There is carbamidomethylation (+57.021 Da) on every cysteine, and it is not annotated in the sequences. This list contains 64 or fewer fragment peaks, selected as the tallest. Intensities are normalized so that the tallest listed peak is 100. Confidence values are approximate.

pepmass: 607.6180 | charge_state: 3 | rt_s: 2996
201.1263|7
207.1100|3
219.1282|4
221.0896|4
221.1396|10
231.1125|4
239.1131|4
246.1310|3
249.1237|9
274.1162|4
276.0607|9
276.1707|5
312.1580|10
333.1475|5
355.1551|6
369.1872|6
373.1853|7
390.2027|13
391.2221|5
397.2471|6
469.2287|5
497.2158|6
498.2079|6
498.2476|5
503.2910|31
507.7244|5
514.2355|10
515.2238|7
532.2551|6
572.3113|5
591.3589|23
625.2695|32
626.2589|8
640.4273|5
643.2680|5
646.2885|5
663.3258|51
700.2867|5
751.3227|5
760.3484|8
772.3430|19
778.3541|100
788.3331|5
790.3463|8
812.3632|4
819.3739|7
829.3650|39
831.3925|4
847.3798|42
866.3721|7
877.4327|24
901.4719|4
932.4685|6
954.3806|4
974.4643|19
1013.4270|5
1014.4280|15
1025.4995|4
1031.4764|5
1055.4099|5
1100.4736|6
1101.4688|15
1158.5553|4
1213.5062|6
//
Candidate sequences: {"EFTHQFGPVDCLNTR": "firm"}
Modified residues: only the fixed ones
Molecular formula: C79H117N23O25S
Precursor error: +0.6 ppm
Matched intensity: 64%
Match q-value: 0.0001
Measured neutral mass: 1819.832 Da
Order taken from the database: E1-H4, Q5-F6, T14-R15
Fragment annotation:
239.1131 → internal-TH
249.1237 → a2
276.1707 → y2
373.1853 → y3-NH3
390.2027 → y3
497.2158 → b4-H2O
503.2910 → y4
515.2238 → b4
625.2695 → b5-H2O
626.2589 → b5-NH3
646.2885 → y5-NH3
663.3258 → y5
760.3484 → y6-H2O
772.3430 → b6-H2O
778.3541 → y6
790.3463 → b6
819.3739 → a7
829.3650 → b7-H2O
847.3798 → b7
877.4327 → y7
974.4643 → y8
1025.4995 → b9-H2O
1031.4764 → y9

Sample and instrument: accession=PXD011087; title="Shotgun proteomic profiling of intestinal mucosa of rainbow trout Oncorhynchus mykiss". Origin (species): Oncorhynchus mykiss. Conditions of this sample: material: posterior intestinal mucosa; treatment: Yersinia ruckeri biotype 1 (CSF007-82) bath exposure; time: 3 days post exposure; extract: FASP tryptic digest. Peptides were produced with trypsin as the protease. Measured on TripleTOF 5600.